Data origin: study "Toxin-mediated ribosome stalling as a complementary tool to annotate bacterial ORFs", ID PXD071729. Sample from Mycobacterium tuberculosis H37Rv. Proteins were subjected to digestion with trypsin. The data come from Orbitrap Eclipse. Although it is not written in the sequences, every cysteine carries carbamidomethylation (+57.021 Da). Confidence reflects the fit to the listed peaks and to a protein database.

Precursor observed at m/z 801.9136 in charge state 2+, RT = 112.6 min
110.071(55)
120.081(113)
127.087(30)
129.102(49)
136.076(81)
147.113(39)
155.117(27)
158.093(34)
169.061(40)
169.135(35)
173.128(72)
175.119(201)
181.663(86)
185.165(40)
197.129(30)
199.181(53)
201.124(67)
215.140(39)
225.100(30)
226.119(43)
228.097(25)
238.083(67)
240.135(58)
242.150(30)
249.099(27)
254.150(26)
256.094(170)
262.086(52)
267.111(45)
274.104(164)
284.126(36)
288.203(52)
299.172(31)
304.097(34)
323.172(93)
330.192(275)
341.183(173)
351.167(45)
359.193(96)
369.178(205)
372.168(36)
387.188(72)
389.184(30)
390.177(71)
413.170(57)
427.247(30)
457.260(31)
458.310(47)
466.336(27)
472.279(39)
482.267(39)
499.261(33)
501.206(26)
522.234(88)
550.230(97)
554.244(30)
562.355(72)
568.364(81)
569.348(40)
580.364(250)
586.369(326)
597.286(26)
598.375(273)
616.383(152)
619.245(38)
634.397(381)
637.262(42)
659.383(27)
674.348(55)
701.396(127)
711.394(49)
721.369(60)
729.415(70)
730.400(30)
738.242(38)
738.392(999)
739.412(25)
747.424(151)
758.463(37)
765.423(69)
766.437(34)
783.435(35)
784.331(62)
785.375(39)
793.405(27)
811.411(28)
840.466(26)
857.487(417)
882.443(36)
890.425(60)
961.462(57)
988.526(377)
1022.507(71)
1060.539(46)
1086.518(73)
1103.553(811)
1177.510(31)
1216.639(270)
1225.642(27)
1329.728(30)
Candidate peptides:
1. EGSLIDMGVDQGLIR [0.99]
Mods: none; Elemental formula: C67H115N19O24S; Mass error: +2.7 ppm; Backbone bonds with an ion: 10 of 14; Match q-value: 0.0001; Protein: Protein RecA (recA, P9WHJ3); Residues: 712-726; Precursor neutral mass: 1601.813 Da
What each peak is:
y_1 175.12
y_2 288.20
y_4 458.31
y_5 586.37
y_6 701.40
y_8 857.49
y_9 988.53
y_10 1103.55
y_11 1216.64
y_12 1329.73
b_3 274.10
b_4 387.19
y_1-NH3 158.09
y_5-NH3 569.35
y_7-NH3 783.44
y_8-NH3 840.47
y_10-NH3 1086.52
b_2-H2O 169.06
b_3-H2O 256.09
b_4-H2O 369.18
b_5-H2O 482.27
b_6-H2O 597.29
a_4 359.19
p-NH3++ 793.41
internal-QGL 299.17
internal-DMG 304.10